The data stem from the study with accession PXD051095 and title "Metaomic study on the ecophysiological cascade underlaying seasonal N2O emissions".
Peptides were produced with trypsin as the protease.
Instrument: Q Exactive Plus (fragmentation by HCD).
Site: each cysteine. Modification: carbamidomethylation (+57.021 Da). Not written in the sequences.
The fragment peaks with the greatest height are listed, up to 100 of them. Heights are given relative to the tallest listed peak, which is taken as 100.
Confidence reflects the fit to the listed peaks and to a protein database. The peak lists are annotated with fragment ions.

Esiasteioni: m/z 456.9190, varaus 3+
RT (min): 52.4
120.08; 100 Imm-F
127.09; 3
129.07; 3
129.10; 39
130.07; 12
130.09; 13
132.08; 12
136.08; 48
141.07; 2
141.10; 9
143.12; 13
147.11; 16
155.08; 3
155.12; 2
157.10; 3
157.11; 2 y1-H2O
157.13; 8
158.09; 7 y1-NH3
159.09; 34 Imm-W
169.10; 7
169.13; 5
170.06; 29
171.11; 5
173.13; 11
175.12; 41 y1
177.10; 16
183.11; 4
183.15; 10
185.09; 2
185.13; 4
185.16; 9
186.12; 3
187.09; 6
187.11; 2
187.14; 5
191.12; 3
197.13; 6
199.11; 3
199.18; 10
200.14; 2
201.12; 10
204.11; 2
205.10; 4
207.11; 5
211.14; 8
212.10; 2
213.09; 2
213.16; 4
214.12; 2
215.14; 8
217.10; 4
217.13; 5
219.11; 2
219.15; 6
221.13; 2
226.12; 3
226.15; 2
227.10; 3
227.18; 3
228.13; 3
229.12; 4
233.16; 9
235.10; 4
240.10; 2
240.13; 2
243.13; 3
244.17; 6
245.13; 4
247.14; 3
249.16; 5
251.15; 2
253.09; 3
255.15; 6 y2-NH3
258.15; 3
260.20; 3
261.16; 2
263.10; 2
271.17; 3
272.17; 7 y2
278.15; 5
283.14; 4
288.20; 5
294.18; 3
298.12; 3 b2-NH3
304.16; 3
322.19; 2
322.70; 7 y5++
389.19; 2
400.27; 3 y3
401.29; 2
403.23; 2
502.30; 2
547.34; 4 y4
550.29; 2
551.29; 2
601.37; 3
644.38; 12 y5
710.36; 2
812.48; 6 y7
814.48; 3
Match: WQEIPAPFKPR (confidence 0.99)
Molecular formula: C66H97N17O15 | Explained intensity: 31% | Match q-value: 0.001